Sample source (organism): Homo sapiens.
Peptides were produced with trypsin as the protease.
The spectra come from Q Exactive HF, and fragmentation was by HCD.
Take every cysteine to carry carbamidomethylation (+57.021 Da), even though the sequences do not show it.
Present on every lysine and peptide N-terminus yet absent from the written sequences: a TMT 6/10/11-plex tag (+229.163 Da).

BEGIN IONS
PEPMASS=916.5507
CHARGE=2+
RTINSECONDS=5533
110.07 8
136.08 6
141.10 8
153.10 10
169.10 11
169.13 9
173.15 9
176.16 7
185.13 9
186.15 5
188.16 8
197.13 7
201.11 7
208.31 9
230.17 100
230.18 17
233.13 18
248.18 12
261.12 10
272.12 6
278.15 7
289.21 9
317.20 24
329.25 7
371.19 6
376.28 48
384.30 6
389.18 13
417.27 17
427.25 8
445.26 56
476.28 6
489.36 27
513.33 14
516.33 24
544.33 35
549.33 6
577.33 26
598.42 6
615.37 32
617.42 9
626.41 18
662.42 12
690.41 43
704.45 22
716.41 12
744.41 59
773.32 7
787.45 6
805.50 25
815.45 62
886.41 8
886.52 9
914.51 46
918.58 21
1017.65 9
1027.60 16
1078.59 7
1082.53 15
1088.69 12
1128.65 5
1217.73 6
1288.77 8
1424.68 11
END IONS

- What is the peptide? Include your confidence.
  SQVAEAVLTSQLK (confidence 99%)

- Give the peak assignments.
  intact tag 230.17, b6 815.45, b5 744.41, b2 445.26, y1 376.28, b7 914.51, b3 544.33, b4 615.37, y2 489.36, y5 805.50, a3 516.33, b1 317.20, y4 704.45, y6 918.58, a2 417.27, b8 1027.60, y8 1088.69, a5 716.41, a1 289.21, a7 886.52, y3 617.42, y7 1017.65, b2-H2O 427.25, y10 1288.77, y9 1217.73, int(VAEA) 371.19, a6 787.45, int(AEA) 272.12, b9 1128.65

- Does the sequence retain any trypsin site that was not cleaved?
  No, none.

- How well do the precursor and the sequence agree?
  m/z (calc) = 916.5483; error = +2.6 ppm.